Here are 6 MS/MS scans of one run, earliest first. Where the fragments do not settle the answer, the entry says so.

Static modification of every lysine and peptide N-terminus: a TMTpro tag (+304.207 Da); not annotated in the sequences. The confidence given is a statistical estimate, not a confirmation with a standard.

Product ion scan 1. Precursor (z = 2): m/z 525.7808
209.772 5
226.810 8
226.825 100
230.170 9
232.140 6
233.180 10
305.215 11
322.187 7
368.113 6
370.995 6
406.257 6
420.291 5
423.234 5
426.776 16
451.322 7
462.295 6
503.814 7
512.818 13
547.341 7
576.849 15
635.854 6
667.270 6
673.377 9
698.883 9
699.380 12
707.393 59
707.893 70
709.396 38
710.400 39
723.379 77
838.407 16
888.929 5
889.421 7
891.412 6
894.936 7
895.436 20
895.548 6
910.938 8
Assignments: no assignments
Suggested sequence: none found

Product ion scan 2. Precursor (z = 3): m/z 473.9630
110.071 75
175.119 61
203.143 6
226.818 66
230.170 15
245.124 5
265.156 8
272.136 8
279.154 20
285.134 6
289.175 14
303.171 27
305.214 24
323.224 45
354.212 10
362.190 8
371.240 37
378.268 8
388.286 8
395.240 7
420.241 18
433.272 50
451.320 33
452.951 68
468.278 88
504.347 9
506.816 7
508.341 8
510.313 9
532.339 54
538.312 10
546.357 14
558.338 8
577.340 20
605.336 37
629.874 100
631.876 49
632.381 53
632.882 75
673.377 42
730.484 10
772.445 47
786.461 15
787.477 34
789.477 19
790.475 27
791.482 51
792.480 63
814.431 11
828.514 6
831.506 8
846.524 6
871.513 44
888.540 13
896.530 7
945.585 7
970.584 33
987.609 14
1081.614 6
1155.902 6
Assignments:
175.119 y1 +R
371.240 y3 +PV
789.477 y6 +VYR
395.240 y6^2+
888.540 y7 +V
987.609 y8 +V
433.272 b1 +Q
532.339 b2 +V
730.484 b4 +VV
354.212 y3-17
510.313 y4-17
673.377 y5-17
772.445 y6-17
871.513 y7-17
970.584 y8-17
504.347 a2
305.214 tag ion
Suggested sequence: QVVVYRPVR (probable)
Modifications: only the fixed ones; Theoretical neutral mass: 1418.8683 Da

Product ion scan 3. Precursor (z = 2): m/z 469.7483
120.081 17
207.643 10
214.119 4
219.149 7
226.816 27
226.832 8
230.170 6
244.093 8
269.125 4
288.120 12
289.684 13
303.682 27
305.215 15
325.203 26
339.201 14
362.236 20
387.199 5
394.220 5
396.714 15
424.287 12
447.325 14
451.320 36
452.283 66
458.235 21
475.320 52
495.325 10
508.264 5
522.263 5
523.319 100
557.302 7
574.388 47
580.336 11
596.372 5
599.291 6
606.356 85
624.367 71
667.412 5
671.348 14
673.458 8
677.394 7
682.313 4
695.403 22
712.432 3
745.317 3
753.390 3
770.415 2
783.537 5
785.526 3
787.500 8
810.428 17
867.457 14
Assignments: no assignments
Suggested sequence: unassigned

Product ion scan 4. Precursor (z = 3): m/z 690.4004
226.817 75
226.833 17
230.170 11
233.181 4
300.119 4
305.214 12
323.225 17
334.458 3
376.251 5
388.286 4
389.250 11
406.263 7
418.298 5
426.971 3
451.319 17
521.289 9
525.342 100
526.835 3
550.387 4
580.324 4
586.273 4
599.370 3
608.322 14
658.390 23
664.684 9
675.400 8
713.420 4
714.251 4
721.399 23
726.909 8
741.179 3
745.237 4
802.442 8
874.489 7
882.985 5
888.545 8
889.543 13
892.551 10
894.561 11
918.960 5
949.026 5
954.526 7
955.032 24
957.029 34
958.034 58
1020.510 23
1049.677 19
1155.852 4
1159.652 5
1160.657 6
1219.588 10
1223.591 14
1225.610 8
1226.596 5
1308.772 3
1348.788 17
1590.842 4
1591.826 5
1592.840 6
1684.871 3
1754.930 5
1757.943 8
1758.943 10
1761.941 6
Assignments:
451.319 y1 +K
1049.677 y6
525.342 y6^2+
1348.788 y9 +PSD
406.263 b1 +T
521.289 b2 +D
608.322 b3 +S
721.399 b4 +I
1020.510 b7 +PSD
580.324 a3
300.119 internal PSD
305.214 tag ion
Suggested sequence: TDSIPSDPVVFRK (likely)

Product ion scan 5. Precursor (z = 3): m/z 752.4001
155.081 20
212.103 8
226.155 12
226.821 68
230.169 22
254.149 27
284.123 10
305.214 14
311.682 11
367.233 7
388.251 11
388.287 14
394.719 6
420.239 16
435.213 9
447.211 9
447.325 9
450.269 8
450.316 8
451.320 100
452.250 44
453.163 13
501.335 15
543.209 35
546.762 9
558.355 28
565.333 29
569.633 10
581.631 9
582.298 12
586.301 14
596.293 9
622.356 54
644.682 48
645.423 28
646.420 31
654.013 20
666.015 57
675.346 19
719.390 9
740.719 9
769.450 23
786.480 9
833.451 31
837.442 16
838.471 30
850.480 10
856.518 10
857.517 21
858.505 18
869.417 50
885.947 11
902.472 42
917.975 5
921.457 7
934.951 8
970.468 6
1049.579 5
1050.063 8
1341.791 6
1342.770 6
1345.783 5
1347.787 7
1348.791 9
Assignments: no assignments
Suggested sequence: unassigned

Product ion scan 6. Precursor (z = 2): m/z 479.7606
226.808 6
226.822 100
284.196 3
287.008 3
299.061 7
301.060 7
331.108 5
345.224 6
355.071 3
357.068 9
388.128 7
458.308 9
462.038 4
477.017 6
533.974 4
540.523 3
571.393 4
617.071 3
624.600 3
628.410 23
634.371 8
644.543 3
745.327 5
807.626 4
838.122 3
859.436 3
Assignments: no assignments
Suggested sequence: no confident match

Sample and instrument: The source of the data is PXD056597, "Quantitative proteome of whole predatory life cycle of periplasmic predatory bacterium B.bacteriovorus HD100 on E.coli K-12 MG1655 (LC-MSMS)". In terms of species, the sample is from Bdellovibrio bacteriovorus HD100. The study measures the proteome of the predatory bacterium Bdellovibrio bacteriovorus HD100 across its whole predatory life cycle on Escherichia coli K-12 MG1655 prey, sampling from 15 min to 7 h after mixing, plus attack-phase predator and prey-only controls. Each biological replicate (five in total) was TMTpro 18-plex labelled with a pooled reference, then fractionated at high pH before LC-MS/MS. Recorded for this sample: strain: HD100 and K-12 MG1655; material: cell pellet; genotype: wild type; medium: Ca/HEPES buffer. Enzymatic digestion was performed using trypsin. The experiment used Orbitrap Fusion Lumos as its mass spectrometer.